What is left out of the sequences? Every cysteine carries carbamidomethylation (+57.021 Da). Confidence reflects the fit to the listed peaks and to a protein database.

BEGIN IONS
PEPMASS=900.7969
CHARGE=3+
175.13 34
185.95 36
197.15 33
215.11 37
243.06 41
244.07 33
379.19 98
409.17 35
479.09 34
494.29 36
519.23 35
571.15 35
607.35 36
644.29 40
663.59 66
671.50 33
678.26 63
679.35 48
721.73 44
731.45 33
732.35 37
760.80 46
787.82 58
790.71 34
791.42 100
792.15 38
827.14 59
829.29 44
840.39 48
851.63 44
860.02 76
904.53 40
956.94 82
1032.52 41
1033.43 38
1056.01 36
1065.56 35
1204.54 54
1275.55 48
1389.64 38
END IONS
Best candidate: FVENNGPAQLAGINAGDQLLAIN(+0.98)GFR - near certain
PTMs: deamidation on N23; Elemental formula: C119H186N34O38; Theoretical neutral mass: 2699.3667 Da; Error: +0.8 ppm; Bonds covered: 12 of 25; Organism: Trichodesmium erythraeum; Measured neutral mass: 2699.369 Da; Stretches of unproven order: F1-A8, Q9-I13, G16-D17, G24-F25
Peak identities: 175.13 y1+ | 379.19 y3+ | 494.29 y4+ | 607.35 y5+ | 678.26 y6+ | 791.42 y7+ | 829.29 b8+ | 904.53 y8+ | 1032.52 y9+ | 1204.54 y11+ | 1275.55 y12+ | 1389.64 y13+

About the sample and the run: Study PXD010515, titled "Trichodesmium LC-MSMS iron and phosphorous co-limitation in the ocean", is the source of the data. Sample: Trichodesmium erythraeum IMS101. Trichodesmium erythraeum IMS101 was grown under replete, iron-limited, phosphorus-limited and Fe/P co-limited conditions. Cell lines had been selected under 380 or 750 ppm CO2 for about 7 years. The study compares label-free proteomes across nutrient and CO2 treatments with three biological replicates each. Conditions of this sample: strain: IMS101. Proteins were subjected to digestion with trypsin. Measured on Orbitrap Fusion. Fragment masses are of low resolution, good to about 0.5 m/z.